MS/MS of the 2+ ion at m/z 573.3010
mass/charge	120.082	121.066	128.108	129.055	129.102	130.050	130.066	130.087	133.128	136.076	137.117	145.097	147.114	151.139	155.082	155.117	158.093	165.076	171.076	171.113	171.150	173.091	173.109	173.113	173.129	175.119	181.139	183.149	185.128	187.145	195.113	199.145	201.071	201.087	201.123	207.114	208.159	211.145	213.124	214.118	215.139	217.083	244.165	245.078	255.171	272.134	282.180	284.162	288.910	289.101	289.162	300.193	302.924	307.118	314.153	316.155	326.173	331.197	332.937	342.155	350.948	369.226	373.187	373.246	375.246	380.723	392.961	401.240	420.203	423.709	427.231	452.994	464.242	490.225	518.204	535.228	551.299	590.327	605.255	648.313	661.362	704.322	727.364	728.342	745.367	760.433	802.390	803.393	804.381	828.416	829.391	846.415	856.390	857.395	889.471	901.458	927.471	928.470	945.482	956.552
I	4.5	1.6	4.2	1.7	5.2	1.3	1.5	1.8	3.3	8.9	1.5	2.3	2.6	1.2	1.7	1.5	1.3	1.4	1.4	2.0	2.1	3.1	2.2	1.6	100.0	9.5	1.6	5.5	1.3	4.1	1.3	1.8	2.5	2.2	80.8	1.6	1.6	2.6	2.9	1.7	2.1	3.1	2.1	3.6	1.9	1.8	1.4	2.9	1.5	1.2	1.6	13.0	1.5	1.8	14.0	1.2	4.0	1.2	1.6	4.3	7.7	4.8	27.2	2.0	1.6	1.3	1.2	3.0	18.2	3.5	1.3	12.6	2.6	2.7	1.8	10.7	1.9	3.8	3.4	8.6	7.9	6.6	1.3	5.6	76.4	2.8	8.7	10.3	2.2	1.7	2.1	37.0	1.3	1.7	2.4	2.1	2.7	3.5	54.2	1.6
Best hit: TVVTPLDMNR (99%)
Mods: none | Precursor error: -3.1 ppm | Intensity explained: 69% | From protein: DNA topoisomerase 2-binding protein 1 (TOPBP1, Q92547) | Precursor neutral mass: 1144.587 Da | Order taken from the database: T1-V2
Peak assignments: 158.093 y1-NH3; 171.150 internal VV-CO; 173.129 a2; 175.119 y1; 183.149 internal PL-CO; 199.145 internal VV; 201.123 b2; 211.145 internal PL; 272.134 y2-NH3; 282.180 b3-H2O; 289.162 y2; 300.193 b3; 326.173 internal PLD; 373.187 y6^2; 373.246 a4; 401.240 b4; 420.203 y3; 423.709 y7^2; 464.242 y8-H2O^2; 518.204 y4-NH3; 535.228 y4; 648.313 y5; 728.342 y6-NH3; 745.367 y6; 829.391 y7-NH3; 846.415 y7; 927.471 y8-H2O; 945.482 y8

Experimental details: The material is from Homo sapiens. The sample: strain: HAP1; material: cells; dose: 5 µM; time: 4 hours; extract: diGly (ubiquitin remnant) peptide enrichment. The proteins had been digested by trypsin. Which instrument and fragmentation? Q Exactive Plus and HCD.